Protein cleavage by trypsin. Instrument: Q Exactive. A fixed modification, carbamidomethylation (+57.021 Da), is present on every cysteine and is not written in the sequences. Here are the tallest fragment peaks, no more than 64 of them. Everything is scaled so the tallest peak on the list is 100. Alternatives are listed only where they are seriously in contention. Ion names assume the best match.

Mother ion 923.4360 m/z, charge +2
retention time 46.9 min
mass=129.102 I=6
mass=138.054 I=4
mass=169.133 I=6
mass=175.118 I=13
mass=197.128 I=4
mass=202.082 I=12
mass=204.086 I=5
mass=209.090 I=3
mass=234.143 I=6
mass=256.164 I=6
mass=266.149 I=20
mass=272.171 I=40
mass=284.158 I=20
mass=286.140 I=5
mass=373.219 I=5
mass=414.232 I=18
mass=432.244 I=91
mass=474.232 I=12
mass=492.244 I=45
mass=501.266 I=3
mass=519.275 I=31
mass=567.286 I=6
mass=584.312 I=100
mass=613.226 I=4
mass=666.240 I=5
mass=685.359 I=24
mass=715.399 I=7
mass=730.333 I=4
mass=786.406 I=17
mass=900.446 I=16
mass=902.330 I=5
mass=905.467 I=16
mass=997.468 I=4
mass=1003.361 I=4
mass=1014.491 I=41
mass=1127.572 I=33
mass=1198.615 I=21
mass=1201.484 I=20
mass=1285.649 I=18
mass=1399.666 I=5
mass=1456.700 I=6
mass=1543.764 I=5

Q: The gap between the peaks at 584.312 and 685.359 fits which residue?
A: Gap: 101.047 | Match: threonine (T) | Residue mass: 101.048

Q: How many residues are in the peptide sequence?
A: Its length is 18 residues.

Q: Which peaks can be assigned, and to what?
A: y1 175.12; int. SN 202.08; y2 272.17; y3 373.22; y5-NH3 567.29; y5 584.31; y6 685.36; y7 786.41; y8 900.45; y9-NH3 997.47; y9 1014.49; y10 1127.57; y11 1198.62; y12 1285.65; y13 1399.67; y14 1456.70

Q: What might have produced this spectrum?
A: TSNSGNSALNNTTPNTPR 99%

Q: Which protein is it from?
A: Myocardin related transcription factor B (MRTFB, F7H4J7, Macaca mulatta), residues 402 to 419 (not unique: other genes encoding it, 1).

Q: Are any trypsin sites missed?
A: Missed sites: 0.

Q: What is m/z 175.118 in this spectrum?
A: At m/z 175.118 the ion is y1, which denotes the last residue (R), charge 1+.

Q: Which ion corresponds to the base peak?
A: At m/z 584.312: y5, corresponding to the last 5 residues (PNTPR), charge 1+.